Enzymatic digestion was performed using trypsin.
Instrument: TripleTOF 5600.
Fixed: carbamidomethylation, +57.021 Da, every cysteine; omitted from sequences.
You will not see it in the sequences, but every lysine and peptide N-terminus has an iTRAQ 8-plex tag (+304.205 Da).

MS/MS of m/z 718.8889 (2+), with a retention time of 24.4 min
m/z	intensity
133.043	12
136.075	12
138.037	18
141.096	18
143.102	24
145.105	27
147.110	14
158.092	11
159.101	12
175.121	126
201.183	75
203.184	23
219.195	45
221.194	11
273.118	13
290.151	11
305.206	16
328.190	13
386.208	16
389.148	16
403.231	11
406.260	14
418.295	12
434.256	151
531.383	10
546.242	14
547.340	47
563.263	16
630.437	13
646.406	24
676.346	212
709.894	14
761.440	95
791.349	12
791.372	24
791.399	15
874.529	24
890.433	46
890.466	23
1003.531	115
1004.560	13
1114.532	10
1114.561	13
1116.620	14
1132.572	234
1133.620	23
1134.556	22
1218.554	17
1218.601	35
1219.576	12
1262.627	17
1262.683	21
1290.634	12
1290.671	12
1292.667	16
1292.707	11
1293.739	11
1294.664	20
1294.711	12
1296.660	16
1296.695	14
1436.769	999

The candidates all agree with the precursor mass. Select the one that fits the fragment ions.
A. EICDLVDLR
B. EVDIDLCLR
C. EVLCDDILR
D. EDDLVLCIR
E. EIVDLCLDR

Best fit: E

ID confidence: very strong
Annotated peaks: 133.043 is immonium C(cam) | 158.092 is y1-NH3 | 175.121 is y1 | 273.118 is y2-NH3 | 290.151 is y2 | 328.190 is int. IVD | 386.208 is y3-NH3 | 389.148 is int. DLC | 403.231 is y3 | 406.260 is a1 | 434.256 is b1 | 546.242 is y4-NH3 | 547.340 is b2 | 563.263 is y4 | 646.406 is b3 | 676.346 is y5 | 709.894 is parent-H2O 2+ | 761.440 is b4 | 791.372 is y6 | 874.529 is b5 | 890.433 is y7 | 1003.531 is y8 | 1262.683 is b8 | 1436.769 is parent